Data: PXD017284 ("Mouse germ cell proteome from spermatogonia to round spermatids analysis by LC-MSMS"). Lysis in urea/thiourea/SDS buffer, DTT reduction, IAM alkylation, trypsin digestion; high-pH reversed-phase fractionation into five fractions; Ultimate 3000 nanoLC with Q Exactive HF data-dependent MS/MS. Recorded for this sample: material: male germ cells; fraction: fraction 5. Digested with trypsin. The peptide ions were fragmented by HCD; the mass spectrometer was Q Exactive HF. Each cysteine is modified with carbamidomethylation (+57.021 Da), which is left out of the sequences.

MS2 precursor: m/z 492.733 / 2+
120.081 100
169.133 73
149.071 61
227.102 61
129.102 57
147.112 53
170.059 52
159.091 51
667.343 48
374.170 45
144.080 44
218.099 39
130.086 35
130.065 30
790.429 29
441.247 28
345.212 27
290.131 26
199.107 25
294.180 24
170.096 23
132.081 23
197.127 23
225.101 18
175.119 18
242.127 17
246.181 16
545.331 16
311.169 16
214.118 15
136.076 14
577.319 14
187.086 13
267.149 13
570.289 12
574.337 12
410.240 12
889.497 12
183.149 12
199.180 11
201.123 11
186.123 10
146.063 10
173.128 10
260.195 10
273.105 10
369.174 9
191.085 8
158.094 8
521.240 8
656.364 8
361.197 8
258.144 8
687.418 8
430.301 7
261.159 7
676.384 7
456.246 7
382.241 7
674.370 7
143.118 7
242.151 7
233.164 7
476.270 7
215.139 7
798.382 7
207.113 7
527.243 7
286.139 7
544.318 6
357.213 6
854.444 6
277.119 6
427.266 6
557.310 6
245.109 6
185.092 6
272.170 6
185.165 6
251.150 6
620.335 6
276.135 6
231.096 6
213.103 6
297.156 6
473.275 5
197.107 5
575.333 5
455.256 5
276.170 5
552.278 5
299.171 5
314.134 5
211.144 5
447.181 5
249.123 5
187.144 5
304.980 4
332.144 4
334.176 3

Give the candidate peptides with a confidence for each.
WMPEFFK - 99%

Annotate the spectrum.
* 120.081 = imm. F
* 129.102 = y1-H2O
* 147.112 = y1
* 159.091 = imm. W
* 667.343 = y5
* 374.170 = int PEF
* 130.086 = y1-NH3
* 441.247 = y3
* 290.131 = a2
* 294.180 = y2
* 570.289 = y4
* 521.240 = int PEFF
* 798.382 = y6
* 276.170 = y2-H2O
* 552.278 = y4-H2O
* 334.176 = y5 2+

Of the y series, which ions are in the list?
y1, y2, y3, y4, y5 and y6.

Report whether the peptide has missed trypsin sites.
No missed cleavages.

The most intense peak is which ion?
m/z 120.081 is assigned as imm. F, that is, the immonium ion of phenylalanine.

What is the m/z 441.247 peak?
mz=441.247; ion=y3; description=the last 3 residues (FFK), charge 1+